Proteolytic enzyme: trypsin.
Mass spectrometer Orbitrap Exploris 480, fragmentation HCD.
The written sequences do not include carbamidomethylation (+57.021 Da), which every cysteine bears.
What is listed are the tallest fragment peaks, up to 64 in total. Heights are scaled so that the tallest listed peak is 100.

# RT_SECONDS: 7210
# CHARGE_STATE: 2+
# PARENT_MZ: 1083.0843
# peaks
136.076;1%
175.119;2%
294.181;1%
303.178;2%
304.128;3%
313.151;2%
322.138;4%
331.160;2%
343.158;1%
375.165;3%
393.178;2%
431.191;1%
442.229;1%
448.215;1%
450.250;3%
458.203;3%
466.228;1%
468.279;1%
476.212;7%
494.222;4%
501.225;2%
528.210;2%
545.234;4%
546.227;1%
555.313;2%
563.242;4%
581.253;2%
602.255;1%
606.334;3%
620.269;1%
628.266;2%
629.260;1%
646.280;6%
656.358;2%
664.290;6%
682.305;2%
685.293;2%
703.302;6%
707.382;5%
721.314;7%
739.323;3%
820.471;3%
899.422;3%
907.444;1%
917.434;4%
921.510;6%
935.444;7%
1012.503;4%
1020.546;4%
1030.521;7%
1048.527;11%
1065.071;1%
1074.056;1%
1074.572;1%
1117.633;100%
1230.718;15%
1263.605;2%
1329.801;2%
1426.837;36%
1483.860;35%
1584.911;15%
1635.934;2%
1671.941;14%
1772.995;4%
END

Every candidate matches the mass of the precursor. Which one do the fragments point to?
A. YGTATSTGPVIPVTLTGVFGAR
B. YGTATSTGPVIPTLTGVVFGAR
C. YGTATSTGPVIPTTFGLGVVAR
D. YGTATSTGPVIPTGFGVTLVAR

A, that is, YGTATSTGPVIPVTLTGVFGAR.

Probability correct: 99%
Interpreted peaks: 175.119: y1, 303.178: y3, 450.250: y4, 606.334: y6, 707.382: y7, 820.471: y8, 921.510: y9, 1117.633: y11, 1230.718: y12, 1329.801: y13, 1426.837: y14, 1483.860: y15, 1584.911: y16, 1671.941: y17, 1772.995: y18, 322.138: b3, 393.178: b4, 494.222: b5, 581.253: b6, 682.305: b7, 739.323: b8, 935.444: b10, 1048.527: b11, 304.128: b3-18, 375.165: b4-18, 476.212: b5-18, 563.242: b6-18, 664.290: b7-18, 721.314: b8-18, 917.434: b10-18, 1030.521: b11-18, 466.228: a5, 907.444: a10, 1074.572: p-17^2, 331.160: int(GTAT), 343.158: int(STGP), 136.076: imm. Y